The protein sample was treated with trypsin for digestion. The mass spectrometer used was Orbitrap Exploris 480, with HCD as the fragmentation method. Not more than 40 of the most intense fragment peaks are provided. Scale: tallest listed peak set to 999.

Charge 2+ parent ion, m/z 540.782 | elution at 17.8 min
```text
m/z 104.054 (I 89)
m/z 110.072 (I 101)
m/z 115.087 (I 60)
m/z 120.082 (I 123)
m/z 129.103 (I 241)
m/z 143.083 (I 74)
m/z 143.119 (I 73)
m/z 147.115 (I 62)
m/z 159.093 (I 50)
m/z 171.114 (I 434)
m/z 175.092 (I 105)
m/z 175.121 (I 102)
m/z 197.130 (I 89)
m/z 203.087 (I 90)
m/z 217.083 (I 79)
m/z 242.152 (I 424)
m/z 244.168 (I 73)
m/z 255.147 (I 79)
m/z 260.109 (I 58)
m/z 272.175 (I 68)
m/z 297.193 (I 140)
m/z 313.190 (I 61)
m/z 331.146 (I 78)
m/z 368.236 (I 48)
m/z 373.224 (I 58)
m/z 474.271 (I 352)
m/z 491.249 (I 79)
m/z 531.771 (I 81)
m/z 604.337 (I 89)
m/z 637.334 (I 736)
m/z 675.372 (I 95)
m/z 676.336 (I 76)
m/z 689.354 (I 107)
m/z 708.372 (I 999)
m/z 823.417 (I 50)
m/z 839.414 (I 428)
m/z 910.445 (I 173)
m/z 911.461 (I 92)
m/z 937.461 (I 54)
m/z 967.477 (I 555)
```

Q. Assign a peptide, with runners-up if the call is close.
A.
- LGAMAYTTPR 0.99

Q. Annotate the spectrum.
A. 104.054 imm(M) | 143.119 a_2+ | 171.114 b_2+ | 175.092 int. AM-CO | 175.121 y_1+ | 203.087 int. AM | 242.152 b_3+ | 255.147 y_2-NH3+ | 260.109 int. GAM | 272.175 y_2+ | 331.146 int. GAMA | 373.224 y_3+ | 474.271 y_4+ | 531.771 parent-H2O++ | 637.334 y_5+ | 708.372 y_6+ | 839.414 y_7+ | 910.445 y_8+ | 967.477 y_9+
Likely co-fragmented peptide: AADFAISGEAK (2+, m/z 540.27): 143.083 b_2+ | 147.115 y_1+ | 491.249 y_5+ | 604.337 y_6+ | 675.372 y_7+ | 676.336 b_7+